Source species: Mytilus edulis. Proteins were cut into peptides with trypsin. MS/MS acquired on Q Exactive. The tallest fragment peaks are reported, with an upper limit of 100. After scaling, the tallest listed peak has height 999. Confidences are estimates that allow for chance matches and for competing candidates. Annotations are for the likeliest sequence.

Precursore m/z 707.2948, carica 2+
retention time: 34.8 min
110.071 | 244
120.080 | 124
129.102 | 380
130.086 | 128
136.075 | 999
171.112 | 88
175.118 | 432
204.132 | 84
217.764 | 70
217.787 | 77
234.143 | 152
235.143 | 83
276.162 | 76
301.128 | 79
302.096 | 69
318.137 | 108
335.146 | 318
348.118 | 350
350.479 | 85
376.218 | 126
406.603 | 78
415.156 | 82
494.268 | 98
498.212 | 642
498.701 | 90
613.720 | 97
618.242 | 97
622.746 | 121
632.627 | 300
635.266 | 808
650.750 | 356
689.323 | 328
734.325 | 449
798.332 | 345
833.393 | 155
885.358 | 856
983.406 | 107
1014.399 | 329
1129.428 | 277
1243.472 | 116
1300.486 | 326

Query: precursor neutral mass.
Using (m/z − 1.00728) × 2, the mass is 1412.575 Da.

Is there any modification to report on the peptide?
Yes, namely carbamidomethylation on C10.

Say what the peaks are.
175.118 (y1 +R) | 335.146 (y2 +C[Carbamidomethyl]) | 498.212 (y3 +Y) | 635.266 (y4 +H) | 798.332 (y5 +Y) | 885.358 (y6 +S) | 1014.399 (y7 +E) | 1129.428 (y8 +D) | 1243.472 (y9 +N) | 1300.486 (y10 +G) | 650.750 (y10++) | 171.112 (b2 +IG) | 618.242 (y4-NH3) | 498.701 (y7-H2O++) | 613.720 (y9-NH3++) | 301.128 (int YH) | 110.071 (Imm-H) | 136.075 (Imm-Y)

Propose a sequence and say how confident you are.
IGNDESYHYC[Carbamidomethyl]R (high)